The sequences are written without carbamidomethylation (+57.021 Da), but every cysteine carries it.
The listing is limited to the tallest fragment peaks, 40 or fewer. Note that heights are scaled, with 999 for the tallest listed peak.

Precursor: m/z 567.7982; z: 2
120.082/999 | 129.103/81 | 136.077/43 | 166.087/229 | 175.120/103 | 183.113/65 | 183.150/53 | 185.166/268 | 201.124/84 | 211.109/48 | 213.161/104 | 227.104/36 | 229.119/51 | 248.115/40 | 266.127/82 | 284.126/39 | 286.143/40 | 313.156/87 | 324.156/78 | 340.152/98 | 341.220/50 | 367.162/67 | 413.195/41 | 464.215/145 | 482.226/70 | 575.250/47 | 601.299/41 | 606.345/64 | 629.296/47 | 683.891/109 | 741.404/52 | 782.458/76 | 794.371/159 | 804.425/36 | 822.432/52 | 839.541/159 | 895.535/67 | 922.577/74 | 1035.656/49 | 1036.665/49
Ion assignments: 120.082 (imm. F), 166.087 (y1), 185.166 (a2), 213.161 (b2), 227.104 (PE internal), 284.126 (PEG internal), 313.156 (y2), 324.156 (PPE internal), 341.220 (b3), 482.226 (PPEGT internal), 629.296 (PPEGTF internal), 794.371 (y7), 804.425 (b8-H2O), 822.432 (b8)
Top candidate: LVQPPEGTFF - 90%
Chemical formula: C55H79N11O15
Theoretical neutral mass: 1133.5757 Da
Cleavages seen: 4 of 9
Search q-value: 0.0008
Measured neutral mass: 1133.582 Da
Order not fixed by the main ion series: L1-V2, P4-T8

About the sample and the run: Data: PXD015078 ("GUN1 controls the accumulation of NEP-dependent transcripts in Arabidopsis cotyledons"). Organism(s): Arabidopsis thaliana. Recorded for this sample: strain: Col-0; genotype: wild type; material: seedlings (cotyledons); treatment: none (no lincomycin); time: 6 days after sowing; extract: soluble protein fraction. Proteolytic enzyme: trypsin. Measurements were performed with Q Exactive as the instrument.